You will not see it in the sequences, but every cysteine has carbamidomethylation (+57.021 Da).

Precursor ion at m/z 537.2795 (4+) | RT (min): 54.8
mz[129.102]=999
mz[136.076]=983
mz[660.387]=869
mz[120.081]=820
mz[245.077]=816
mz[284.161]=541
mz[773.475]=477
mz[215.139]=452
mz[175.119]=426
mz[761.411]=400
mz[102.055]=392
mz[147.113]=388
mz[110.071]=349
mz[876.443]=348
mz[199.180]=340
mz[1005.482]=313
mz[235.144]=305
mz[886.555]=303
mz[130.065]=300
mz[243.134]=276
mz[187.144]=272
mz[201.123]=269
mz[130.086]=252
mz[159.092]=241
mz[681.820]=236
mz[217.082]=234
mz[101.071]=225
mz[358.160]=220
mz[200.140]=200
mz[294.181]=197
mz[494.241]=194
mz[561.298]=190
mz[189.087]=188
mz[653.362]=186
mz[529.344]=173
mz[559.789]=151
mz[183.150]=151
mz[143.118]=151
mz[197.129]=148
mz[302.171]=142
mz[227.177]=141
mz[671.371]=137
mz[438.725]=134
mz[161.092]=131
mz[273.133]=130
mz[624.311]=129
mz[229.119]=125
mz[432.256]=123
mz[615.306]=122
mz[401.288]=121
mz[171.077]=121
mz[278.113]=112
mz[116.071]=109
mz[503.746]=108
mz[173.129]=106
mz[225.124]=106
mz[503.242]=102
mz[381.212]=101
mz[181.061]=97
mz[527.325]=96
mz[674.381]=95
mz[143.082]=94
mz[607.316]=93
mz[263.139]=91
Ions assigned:
  147.113 y_1
  432.256 y_3
  561.298 y_4
  674.381 y_5
  761.411 y_6
  381.212 y_6^2
  876.443 y_7
  438.725 y_7^2
  1005.482 y_8
  503.242 y_8^2
  559.789 y_9^2
  624.311 y_10^2
  681.820 y_11^2
  200.140 b_2
  671.371 b_6
  129.102 y_1-18
  130.086 y_1-17
  494.241 y_8-18^2
  615.306 y_10-18^2
  653.362 b_6-18
  358.160 internal-LDE
  101.071 imm. Q
  102.055 imm. E
  503.746 y_8^2 M+1
Candidates, best first:
- AKLEQTLDELEDSLEREK 99%
Calculated monoisotopic mass: 2145.0801 Da | Bonds covered: 12 of 17 | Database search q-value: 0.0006 | Precursor neutral mass: 2145.089 Da

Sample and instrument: The protein sample was treated with trypsin for digestion. Spectra from Q Exactive Plus, fragmentation method HCD.